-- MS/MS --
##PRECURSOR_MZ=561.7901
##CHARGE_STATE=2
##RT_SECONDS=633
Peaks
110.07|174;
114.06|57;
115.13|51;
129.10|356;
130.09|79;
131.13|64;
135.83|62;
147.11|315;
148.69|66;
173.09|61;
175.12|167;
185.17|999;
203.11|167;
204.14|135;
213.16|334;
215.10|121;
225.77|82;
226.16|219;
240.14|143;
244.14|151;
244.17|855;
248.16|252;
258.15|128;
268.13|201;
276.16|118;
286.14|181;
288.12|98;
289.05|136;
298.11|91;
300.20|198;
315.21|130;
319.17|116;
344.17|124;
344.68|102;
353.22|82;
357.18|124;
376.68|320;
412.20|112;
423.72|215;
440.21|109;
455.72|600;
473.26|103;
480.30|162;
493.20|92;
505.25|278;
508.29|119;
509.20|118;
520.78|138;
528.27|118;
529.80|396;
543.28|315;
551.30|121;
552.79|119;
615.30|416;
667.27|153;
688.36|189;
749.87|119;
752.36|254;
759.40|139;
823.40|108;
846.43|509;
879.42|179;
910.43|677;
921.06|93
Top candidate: LVSAHSM[Oxidation]HPK
Confidence in the match: confident, 99%
Formula: C48H79N15O14S
Calculated monoisotopic mass: 1121.5652 Da
Precursor mass error: +0.4 ppm
Share of listed intensity explained: 72%
Bonds covered: 8 of 9
Order taken from the database: M7-H8
Peaks accounted for: 185.17 is a(2); 244.17 is y(2); 910.43 is y(8); 455.72 is y(8)++; 846.43 is y(8)-CH4SO; 615.30 is y(5); 529.80 is prec-CH4SO++; 129.10 is y(1)-H2O; 213.16 is b(2); 376.68 is y(6)++; 147.11 is y(1); 505.25 is y(9)++; 752.36 is y(6); 226.16 is y(2)-H2O; 423.72 is y(8)-CH4SO++; 300.20 is b(3); 688.36 is y(6)-CH4SO; 879.42 is b(8); 110.07 is imm. H; 480.30 is a(5); 240.14 is internal VSA-H2O; 759.40 is y(7)-CH4SO; 258.15 is internal VSA; 551.30 is y(5)-CH4SO; 552.79 is prec-H2O++; 508.29 is b(5); 509.20 is internal HSM[Oxidation]H; 528.27 is y(4); 412.20 is y(7)++; 440.21 is b(8)++; 823.40 is y(7); 473.26 is y(9)-CH4SO++; 344.68 is y(6)-CH4SO++; 353.22 is b(4)-H2O; 130.09 is y(1)-NH3

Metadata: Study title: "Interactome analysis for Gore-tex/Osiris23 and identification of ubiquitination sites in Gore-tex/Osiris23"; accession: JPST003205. The sample comes from Drosophila melanogaster. Proteolysis: trypsin.